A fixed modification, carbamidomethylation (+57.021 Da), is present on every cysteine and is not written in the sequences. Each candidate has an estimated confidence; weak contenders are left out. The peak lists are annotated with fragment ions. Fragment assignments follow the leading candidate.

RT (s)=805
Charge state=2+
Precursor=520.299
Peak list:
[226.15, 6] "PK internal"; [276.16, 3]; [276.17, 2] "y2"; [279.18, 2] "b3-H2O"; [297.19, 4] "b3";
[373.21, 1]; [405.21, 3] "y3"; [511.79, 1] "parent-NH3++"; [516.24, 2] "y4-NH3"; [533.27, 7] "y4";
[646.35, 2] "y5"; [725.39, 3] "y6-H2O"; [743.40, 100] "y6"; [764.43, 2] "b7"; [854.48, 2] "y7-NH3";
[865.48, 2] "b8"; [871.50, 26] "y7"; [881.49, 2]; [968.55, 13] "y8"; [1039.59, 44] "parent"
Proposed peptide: APKPIQETR (firm, 99%)
Theoretical neutral mass: 1038.5822 Da | Backbone bonds with an ion: 8 of 8 | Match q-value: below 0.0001 | Order taken from the database: none

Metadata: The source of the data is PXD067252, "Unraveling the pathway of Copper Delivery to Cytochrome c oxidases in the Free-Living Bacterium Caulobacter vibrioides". Sample: Caulobacter vibrioides NA1000. Sample details: strain: NA1000; material: whole cells. The protease used was trypsin. These spectra were measured on timsTOF Pro.